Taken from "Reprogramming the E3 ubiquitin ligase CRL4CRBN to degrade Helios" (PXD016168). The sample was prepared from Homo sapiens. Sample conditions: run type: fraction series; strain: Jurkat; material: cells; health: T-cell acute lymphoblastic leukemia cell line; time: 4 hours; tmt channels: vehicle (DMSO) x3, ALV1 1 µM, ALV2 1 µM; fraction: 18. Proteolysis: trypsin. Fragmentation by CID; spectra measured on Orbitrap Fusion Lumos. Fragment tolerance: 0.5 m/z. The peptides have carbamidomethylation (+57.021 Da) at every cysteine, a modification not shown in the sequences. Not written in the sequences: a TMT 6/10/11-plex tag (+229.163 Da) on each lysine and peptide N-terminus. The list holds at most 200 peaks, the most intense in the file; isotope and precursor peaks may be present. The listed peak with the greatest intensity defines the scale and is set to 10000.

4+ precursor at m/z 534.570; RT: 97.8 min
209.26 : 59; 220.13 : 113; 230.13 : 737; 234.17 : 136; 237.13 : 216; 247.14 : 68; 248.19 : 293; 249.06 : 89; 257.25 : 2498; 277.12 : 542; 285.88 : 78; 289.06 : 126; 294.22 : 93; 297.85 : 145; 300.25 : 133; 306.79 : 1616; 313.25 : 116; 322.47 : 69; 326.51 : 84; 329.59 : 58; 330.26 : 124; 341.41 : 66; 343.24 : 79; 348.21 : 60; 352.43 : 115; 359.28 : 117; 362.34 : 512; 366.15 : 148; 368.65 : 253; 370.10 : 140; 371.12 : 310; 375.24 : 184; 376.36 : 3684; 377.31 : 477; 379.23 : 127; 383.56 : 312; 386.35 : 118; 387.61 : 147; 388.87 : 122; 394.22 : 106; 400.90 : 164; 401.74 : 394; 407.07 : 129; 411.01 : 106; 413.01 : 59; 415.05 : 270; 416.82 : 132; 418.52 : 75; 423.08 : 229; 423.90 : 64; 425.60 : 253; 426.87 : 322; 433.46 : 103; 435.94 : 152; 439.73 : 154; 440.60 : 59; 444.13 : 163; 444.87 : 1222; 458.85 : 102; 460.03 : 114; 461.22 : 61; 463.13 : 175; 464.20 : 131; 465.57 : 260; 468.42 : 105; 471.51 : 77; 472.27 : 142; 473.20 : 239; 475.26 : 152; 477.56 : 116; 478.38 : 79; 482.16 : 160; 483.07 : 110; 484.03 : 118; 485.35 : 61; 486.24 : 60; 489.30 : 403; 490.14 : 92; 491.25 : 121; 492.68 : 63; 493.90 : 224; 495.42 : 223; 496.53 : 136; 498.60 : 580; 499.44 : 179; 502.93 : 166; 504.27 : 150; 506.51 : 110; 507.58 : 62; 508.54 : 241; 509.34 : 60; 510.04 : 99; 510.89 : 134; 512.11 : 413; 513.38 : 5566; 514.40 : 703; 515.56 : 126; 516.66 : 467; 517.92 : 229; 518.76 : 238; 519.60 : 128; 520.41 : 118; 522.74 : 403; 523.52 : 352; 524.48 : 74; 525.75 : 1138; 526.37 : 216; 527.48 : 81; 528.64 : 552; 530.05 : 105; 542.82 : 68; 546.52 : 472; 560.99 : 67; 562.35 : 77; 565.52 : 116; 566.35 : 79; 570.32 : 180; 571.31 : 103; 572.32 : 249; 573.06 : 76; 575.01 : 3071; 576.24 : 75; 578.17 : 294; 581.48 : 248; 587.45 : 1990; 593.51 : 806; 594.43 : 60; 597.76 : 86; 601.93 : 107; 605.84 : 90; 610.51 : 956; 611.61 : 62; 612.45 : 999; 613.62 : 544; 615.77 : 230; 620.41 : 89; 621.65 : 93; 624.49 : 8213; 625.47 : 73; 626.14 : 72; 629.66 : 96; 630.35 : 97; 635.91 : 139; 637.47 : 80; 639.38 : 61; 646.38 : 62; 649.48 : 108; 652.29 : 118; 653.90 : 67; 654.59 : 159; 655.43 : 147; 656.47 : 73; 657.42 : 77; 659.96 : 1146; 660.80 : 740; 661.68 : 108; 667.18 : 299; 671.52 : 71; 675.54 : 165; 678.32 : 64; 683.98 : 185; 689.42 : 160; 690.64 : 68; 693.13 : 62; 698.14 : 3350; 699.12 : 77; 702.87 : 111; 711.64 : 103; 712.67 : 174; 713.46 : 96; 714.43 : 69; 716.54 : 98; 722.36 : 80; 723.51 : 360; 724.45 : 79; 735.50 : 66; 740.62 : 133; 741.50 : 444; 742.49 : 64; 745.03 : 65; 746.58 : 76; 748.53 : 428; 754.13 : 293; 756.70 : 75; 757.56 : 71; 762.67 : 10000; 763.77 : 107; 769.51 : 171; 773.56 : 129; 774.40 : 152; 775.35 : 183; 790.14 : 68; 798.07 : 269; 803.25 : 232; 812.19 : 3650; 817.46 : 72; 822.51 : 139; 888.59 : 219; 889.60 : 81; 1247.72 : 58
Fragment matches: 257.25 = y2++ | 306.79 = y3++ | 376.36 = y1 | 377.31 = y1 isotope | 444.87 = y5++ | 495.42 = y2-H2O | 513.38 = y2 | 514.40 = y2 isotope | 546.52 = b6++ | 575.01 = b7++ | 587.45 = b1 | 612.45 = y3 | 624.49 = b8++ | 698.14 = b9++ | 723.51 = y4-H2O | 724.45 = y4-H2O isotope | 741.50 = y4 | 742.49 = y4 isotope | 762.67 = b10++ | 812.19 = b11++ | 888.59 = y5 | 889.60 = y5 isotope
Putative peptide: KGSFVNGVFEVHK
Estimated probability: 99%
Other possibilities: n/a
Monoisotopic mass: 2134.2507 Da
Intensity explained: 61%
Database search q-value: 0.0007
Protein match: Gamma-interferon-inducible protein 16 (IFI16, Q16666)
Residues: 683-695
Termini: one end was not made by the enzyme
Stretches of unproven order: G2-N6